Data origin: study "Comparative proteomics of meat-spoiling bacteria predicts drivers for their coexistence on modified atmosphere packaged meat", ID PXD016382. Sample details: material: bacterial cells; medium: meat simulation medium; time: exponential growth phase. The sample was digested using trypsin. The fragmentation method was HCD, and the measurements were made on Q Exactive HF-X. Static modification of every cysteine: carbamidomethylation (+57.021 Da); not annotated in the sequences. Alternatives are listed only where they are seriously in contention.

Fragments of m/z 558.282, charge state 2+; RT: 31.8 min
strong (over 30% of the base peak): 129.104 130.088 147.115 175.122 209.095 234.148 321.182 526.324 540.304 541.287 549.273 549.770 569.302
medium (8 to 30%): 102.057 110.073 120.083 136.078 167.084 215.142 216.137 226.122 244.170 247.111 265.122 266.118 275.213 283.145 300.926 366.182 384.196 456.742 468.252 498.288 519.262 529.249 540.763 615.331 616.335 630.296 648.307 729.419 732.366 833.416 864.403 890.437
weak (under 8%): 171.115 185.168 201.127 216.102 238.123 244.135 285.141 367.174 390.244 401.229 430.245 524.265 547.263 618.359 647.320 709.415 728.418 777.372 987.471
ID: KN[-17.0265]GTYTFSSK 75%
Observed mass: 1114.549 Da
Interpreted peaks:
129.104 y_1-H2O+
147.115 y_1+
549.770 p-NH3++
549.273 p-H2O++
234.148 y_2+
321.182 y_3+
569.302 y_5+
209.095 b_2-NH3+
130.088 y_1-NH3+
120.083 immonium F
732.366 y_6+
890.437 y_8+
226.122 b_2+
468.252 y_4+
366.182 b_4-H2O+
283.145 b_3+
833.416 y_7+
529.249 b_5-H2O+
136.078 immonium Y
216.137 y_2-H2O+
247.111 internal TY-H2O
384.196 b_4+
630.296 b_6-H2O+
265.122 internal TY
266.118 b_3-NH3+
519.262 a_5+
648.307 b_6+
864.403 b_8-H2O+
777.372 b_7-H2O+
547.263 b_5+